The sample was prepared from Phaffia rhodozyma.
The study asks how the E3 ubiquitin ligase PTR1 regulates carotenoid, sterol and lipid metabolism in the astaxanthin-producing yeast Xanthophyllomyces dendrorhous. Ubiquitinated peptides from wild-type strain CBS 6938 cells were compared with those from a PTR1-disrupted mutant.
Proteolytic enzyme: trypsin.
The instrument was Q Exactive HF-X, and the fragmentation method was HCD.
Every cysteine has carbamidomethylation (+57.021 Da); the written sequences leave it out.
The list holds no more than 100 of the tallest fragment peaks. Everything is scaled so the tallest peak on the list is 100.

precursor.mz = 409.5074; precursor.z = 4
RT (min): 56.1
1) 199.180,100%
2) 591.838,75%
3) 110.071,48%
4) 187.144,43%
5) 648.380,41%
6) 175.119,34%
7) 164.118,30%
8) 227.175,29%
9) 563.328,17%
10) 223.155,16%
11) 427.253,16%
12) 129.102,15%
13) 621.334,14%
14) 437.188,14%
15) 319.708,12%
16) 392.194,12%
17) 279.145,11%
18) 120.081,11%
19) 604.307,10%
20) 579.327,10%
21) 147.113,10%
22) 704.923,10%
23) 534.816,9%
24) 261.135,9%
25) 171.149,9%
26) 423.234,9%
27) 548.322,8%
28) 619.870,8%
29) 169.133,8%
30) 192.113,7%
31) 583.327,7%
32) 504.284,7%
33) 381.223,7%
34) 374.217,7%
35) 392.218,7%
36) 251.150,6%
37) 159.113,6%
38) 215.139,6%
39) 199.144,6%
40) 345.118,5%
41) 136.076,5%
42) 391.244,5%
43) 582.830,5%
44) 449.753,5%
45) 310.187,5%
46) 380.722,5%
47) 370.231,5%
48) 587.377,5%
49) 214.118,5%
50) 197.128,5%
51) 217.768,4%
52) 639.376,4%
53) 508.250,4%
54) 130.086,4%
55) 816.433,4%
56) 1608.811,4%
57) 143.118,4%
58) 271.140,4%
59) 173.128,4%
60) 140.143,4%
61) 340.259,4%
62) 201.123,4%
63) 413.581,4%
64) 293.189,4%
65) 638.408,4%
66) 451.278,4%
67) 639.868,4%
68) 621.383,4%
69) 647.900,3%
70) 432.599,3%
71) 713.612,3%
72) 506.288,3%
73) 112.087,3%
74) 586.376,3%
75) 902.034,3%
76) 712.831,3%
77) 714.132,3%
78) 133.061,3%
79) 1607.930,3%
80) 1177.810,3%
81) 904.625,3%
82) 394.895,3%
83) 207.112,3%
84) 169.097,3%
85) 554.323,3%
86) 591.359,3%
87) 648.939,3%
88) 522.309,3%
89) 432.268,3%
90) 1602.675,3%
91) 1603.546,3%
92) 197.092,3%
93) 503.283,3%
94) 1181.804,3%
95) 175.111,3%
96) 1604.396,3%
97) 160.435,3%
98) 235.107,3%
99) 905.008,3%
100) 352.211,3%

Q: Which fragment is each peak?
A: 175.119 y(1); 638.408 y(5); 319.708 y(5)^2; 370.231 y(6)^2; 427.253 y(7)^2; 548.322 y(8)^2; 591.838 y(9)^2; 394.895 y(9)^3; 648.380 y(10)^2; 704.923 y(11)^2; 227.175 b(2); 340.259 b(3); 621.383 y(5)-17; 582.830 y(9)-18^2; 583.327 y(9)-17^2; 639.376 y(10)-18^2; 639.868 y(10)-17^2; 199.180 a(2); 112.087 Imm-R-17

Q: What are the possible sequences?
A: LILLSK(gg)NTPPLRR
Confidence: 0.99

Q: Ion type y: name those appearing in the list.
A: y1, y5, y6, y7, y8, y9, y10 and y11.